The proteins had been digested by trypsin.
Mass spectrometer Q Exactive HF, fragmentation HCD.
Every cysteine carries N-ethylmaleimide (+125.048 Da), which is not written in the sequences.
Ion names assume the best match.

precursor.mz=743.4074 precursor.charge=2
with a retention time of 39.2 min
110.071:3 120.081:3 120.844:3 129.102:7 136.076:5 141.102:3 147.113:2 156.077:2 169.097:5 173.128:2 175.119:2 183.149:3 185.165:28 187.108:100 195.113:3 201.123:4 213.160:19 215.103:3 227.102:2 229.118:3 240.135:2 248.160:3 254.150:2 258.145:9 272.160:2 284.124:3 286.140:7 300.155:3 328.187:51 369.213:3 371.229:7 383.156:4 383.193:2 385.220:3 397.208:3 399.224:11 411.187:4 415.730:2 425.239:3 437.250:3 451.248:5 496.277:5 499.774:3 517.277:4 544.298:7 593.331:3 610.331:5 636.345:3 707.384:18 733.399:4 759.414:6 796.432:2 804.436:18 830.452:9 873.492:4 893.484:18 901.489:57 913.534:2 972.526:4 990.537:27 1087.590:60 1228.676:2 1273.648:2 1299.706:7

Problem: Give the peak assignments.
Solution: y2 at 187.108, y3 at 258.145, y7 at 796.432, y8 at 893.484, y9 at 990.537, y10 at 1087.590, y10^2 at 544.298, y12 at 1273.648, b2 at 213.160, b3 at 328.187, b4 at 399.224, b5 at 496.277, b6 at 593.331, b11 at 1228.676, b12 at 1299.706, y2-H2O at 169.097, y3-H2O at 240.135, a2 at 185.165, a4 at 371.229, int. PP at 195.113, int. VD at 215.103, int. DAP at 284.124, int. VDA at 286.140, int. VDAP at 383.193, int. K(gg)AA at 385.220, int. PPPPQ at 517.277, int. PQK(gg)AA at 610.331, int. PPQK(gg)A at 636.345, int. PPQK(gg)AA at 707.384, int. PPPQK(gg)A at 733.399, int. PPPPQK(gg) at 759.414

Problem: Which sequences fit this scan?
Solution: IVDAPPPPQK(gg)AAPA (0.99)